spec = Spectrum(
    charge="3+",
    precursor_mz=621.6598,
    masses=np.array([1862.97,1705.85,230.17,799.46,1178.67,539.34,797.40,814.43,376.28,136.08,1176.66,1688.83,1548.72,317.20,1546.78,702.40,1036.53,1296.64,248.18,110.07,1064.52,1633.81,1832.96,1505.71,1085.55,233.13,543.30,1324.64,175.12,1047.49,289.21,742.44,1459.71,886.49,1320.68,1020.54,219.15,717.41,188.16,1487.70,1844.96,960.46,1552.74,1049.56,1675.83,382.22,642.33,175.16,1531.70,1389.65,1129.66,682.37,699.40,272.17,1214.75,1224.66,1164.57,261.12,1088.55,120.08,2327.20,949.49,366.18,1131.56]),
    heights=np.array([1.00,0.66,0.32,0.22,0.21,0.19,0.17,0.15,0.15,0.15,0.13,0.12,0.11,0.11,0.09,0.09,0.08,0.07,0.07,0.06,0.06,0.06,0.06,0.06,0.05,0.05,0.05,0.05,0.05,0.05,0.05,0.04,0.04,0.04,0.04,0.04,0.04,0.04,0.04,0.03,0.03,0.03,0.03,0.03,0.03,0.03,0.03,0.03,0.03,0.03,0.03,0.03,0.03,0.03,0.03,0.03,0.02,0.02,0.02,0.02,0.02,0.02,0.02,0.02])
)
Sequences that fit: {"(tmt)-SPERDYSPYYK(tmt)": "very high"}
Formula: C80[13C]8H129N17[15N]2O25
Error: -2.2 ppm
Intensity explained: 58%
From protein: Keratin, type I cytoskeletal 13 (KRT13, P13646)
Observed mass: 1861.958 Da
Stretches of unproven order: P2-E3
Assignments: 1862.97 = parent | 230.17 = cleaved tag | 799.46 = y4 | 539.34 = y2 | 797.40 = b5-NH3 | 814.43 = b5 | 376.28 = y1 | 136.08 = Imm-Y | 317.20 = b1 | 1546.78 = y10 | 702.40 = y3 | 1036.53 = a7 | 1296.64 = a9 | 1064.52 = b7 | 543.30 = b3 | 1324.64 = b9 | 1047.49 = b7-NH3 | 289.21 = a1 | 1459.71 = a10 | 886.49 = y5 | 1320.68 = y8 | 1487.70 = b10 | 960.46 = b6-NH3 | 1049.56 = y6 | 682.37 = b4-NH3 | 699.40 = b4 | 1164.57 = y7

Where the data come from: Organism(s): Homo sapiens. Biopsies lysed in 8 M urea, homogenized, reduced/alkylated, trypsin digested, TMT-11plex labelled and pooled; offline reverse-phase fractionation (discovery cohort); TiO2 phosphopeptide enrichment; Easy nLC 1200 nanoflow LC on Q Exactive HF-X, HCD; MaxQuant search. Conditions of this sample: material: esophageal biopsy; multiplexed: Barrett's esophagus, paired adjacent normal and non-Barrett's control biopsies. enzyme=trypsin. MS instrument: Q Exactive HF-X. Processing: isotope clusters collapsed and converted to charge 1; other peaks left as measured.